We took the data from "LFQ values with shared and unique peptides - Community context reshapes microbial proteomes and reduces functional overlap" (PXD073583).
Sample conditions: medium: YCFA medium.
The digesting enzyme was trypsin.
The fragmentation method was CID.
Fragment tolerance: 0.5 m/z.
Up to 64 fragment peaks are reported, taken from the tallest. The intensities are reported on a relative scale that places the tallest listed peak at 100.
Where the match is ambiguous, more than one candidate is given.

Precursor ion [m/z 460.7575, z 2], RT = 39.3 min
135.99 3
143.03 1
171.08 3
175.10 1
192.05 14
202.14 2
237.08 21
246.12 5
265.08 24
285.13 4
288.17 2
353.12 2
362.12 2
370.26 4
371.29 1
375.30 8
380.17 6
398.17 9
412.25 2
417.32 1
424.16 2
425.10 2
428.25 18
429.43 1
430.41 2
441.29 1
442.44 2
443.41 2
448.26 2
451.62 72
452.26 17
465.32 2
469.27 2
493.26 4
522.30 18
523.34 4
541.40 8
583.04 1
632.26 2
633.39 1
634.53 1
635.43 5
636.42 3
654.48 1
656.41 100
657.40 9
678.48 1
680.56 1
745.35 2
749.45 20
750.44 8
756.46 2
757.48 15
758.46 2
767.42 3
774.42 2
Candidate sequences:
1) YTDIPALK, 0.99
Formula: C43H69N9O13; Intensity explained: 63%; From protein: Long-chain acyl-CoA synthetase (SAMN02745229_02182, A0A1M5ZE16); Order taken from the database: P5-L7
Interpreted peaks: y6 656.41, precursor-H2O 2+ 451.62, b2 265.08, a2 237.08, y4 428.25, y7 757.48, y6 isotope 657.40, y5 541.40, b3 380.17, b4 493.26, b3-H2O 362.12, a4 465.32, b7 774.42, y7 isotope 758.46, y4 isotope 429.43